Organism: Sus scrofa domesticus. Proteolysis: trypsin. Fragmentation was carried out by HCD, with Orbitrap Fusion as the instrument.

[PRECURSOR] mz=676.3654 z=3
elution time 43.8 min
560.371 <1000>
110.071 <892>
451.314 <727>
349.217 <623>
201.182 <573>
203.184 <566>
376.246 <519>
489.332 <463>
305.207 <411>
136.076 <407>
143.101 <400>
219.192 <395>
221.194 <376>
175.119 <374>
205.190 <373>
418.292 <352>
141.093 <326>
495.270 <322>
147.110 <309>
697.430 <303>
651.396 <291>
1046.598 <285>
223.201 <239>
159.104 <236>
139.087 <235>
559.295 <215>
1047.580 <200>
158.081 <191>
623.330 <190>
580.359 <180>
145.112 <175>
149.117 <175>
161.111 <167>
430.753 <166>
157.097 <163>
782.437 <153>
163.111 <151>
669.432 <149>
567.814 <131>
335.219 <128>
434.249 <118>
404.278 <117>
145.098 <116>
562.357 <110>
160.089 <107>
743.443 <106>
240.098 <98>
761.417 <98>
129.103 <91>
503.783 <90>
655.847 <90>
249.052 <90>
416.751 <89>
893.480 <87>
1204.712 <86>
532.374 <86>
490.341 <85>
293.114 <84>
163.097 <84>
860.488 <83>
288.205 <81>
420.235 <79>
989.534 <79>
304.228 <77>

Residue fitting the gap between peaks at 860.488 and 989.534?
With a residue mass of 129.043, glutamate (E) matches the gap of 129.046.

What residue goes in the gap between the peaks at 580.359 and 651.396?
The step is 71.037; alanine (A) has residue mass 71.037 and matches it.

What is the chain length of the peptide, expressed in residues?
Residue count: 12.

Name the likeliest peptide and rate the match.
[iTRAQ8plex]-AIAHYEQQMAEK[iTRAQ8plex] (very strong)

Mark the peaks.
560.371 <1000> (b3)
110.071 <892> (H immonium)
451.314 <727> (y1)
349.217 <623> (b4^2)
201.182 <573> (?)
203.184 <566> (?)
376.246 <519> (b1)
489.332 <463> (b2)
305.207 <411> (?)
136.076 <407> (Y immonium)
143.101 <400> (?)
219.192 <395> (?)
221.194 <376> (?)
175.119 <374> (?)
205.190 <373> (?)
418.292 <352> (?)
141.093 <326> (?)
495.270 <322> (b6^2)
147.110 <309> (?)
697.430 <303> (b4)
651.396 <291> (y3)
1046.598 <285> (?)
223.201 <239> (?)
159.104 <236> (?)
139.087 <235> (?)
559.295 <215> (b7^2)
1047.580 <200> (?)
158.081 <191> (?)
623.330 <190> (b8^2)
580.359 <180> (y2)
145.112 <175> (?)
149.117 <175> (?)
161.111 <167> (?)
430.753 <166> (b5^2)
157.097 <163> (?)
782.437 <153> (y4)
163.111 <151> (?)
669.432 <149> (a4)
567.814 <131> (?)
335.219 <128> (?)
434.249 <118> (?)
404.278 <117> (?)
145.098 <116> (?)
562.357 <110> (y2-H2O)
160.089 <107> (?)
743.443 <106> (?)
240.098 <98> (?)
761.417 <98> (?)
129.103 <91> (?)
503.783 <90> (?)
655.847 <90> (?)
249.052 <90> (?)
416.751 <89> (?)
893.480 <87> (y5-NH3)
1204.712 <86> (?)
532.374 <86> (a3)
490.341 <85> (?)
293.114 <84> (YE internal)
163.097 <84> (?)
860.488 <83> (b5)
288.205 <81> (?)
420.235 <79> (?)
989.534 <79> (b6)
304.228 <77> (?)

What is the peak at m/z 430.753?
At m/z 430.753 the ion is b5^2, which denotes the first 5 residues (AIAHY), charge 2+.